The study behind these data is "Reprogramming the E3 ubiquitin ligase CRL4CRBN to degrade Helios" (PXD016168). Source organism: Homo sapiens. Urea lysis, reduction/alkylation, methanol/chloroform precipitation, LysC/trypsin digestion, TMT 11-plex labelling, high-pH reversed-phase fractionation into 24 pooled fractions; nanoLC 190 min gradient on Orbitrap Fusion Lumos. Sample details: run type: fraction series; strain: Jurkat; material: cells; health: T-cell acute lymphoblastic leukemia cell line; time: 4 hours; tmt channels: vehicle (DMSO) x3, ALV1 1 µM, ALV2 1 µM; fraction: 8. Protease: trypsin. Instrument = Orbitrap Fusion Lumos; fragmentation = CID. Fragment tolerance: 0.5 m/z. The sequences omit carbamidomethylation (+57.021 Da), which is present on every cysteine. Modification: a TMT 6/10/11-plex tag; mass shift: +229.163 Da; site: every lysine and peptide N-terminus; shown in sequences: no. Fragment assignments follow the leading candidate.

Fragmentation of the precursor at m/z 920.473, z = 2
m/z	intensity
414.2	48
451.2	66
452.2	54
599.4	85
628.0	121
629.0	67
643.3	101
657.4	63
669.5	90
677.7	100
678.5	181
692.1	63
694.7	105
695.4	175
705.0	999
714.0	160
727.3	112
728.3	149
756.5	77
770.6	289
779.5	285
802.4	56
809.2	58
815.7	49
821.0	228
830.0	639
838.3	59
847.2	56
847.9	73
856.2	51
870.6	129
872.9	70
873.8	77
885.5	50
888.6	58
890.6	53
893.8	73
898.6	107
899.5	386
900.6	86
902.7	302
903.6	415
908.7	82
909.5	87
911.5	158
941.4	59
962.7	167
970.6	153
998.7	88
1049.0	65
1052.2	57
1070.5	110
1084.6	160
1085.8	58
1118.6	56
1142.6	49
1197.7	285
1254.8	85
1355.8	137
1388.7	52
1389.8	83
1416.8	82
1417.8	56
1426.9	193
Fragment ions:
y3 414.2
y6 643.3
y7 756.5
y8 870.6
y9 941.4
y10 1070.5
b5 770.6
b6 899.5
b7 970.6
b8 1084.6
b9 1197.7
b10 1254.8
b11 1355.8
b12 1426.9
precursor-H2O^2 911.5
b6 iso1 900.6
b8 iso1 1085.8
Potential peptides:
#1 LQEAVEANLGTAMTY (very strong, 99%)
Modifications: only the fixed ones
Chemical formula: C77[13C]4H131N18[15N]O27S
Calculated mass: 1838.9287 Da
Matched intensity: 29%
Backbone bonds with an ion: 8 of 14
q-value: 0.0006
From protein: RWD domain-containing protein 4 (RWDD4, Q6NW29)
Residues: 84-98
Species: Homo sapiens
Specificity: one end was not made by the enzyme